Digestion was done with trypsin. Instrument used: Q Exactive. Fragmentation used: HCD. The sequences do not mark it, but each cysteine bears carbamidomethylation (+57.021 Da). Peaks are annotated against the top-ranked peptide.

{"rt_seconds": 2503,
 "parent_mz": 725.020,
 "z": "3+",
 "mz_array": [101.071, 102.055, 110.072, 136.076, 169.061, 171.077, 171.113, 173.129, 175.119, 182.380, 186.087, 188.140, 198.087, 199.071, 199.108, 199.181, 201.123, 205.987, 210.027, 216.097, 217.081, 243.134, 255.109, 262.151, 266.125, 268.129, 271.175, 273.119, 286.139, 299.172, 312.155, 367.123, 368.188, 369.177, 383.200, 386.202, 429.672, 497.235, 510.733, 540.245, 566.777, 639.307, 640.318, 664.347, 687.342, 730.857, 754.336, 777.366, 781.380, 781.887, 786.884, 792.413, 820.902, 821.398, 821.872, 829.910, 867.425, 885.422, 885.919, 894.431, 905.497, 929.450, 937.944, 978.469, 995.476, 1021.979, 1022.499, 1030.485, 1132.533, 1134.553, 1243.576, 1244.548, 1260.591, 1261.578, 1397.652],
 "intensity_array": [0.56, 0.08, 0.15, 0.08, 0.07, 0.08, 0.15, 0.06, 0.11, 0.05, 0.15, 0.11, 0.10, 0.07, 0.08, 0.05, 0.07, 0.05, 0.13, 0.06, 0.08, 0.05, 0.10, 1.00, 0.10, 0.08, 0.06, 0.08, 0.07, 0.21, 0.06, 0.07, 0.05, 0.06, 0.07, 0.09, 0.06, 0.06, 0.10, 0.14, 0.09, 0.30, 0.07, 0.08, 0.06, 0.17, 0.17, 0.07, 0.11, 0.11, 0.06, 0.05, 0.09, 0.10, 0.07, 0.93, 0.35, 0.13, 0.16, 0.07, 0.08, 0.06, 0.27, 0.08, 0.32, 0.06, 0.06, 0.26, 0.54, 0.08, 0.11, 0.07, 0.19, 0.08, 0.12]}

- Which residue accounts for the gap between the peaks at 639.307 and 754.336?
  The gap equals 115.029 and corresponds to aspartate (D), which has a residue mass of 115.027.

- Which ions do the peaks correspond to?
  y1 +R 175.119; y2 +S 262.151; y4 +YD 540.245; y5 +V 639.307; y6 +D 754.336; y7 +L 867.425; y8 +Q 995.476; y9 +H 1132.533; y9^2 566.777; y10 +Q 1260.591; y11^2 +L 687.342; y12^2 +S 730.857; y13^2 +T 781.380; y14^2 +P 829.910; y15^2 +E 894.431; y16^2 +S 937.944; y18^2 +GQ 1030.485; b2 +LG 171.113; b3 +Q 299.172; b4 +S 386.202; y10-NH3 1243.576; y14-H2O^2 820.902; y14-NH3^2 821.398; y15-H2O^2 885.422; y15-NH3^2 885.919; y18-NH3^2 1021.979; b4-H2O 368.188; b4-NH3 369.177; b5-H2O 497.235; a3 271.175; internal SL-CO 173.129; internal GQ 186.087; internal QS-H2O 198.087; internal SE-H2O 199.071; internal PT 199.108; internal SL 201.123; internal QS 216.097; internal SE 217.081; internal GQS-H2O 255.109; internal QH 266.125; internal PTS-H2O 268.129; internal GQS 273.119; internal PTS 286.139; imm Q 101.071; imm E 102.055; imm H 110.072; imm Y 136.076; y13^2 13C 781.887

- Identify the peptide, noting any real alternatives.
  LGQSEPTSLQHQLDVYDSR (very high, 99%)